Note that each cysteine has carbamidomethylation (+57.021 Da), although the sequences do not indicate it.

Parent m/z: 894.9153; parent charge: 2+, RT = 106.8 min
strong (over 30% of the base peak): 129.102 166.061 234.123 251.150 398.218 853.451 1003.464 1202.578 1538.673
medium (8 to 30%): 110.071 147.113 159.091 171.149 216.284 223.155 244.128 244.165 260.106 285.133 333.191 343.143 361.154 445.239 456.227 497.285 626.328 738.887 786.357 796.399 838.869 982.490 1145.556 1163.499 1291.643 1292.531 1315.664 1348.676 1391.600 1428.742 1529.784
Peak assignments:
immonium H: 110.071
y1-H2O: 129.102
y1: 147.113
immonium W: 159.091
a2: 223.155
b2: 251.150
int. GAM: 260.106
int. HF: 285.133
y2: 333.191
b3: 398.218
b4: 497.285
b5: 626.328
b6: 786.357
y9: 1003.464
y10: 1163.499
y11: 1292.531
y12: 1391.600
y13: 1538.673
Best candidate: IHFVECPANGAMEWK
ID confidence: 0.99
Lower-ranked matches: none close
Modifications: only the fixed ones
Chemical formula: C80H117N21O22S2
Calculated mass: 1787.8123 Da
Precursor error: +2.1 ppm
Explained intensity: 52%
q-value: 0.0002
Precursor neutral mass: 1787.816 Da
Order not fixed by the main ion series: I1-H2, P7-E13

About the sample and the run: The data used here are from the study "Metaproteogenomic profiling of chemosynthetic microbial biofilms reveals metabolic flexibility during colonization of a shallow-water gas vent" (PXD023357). The proteins underwent trypsin digestion.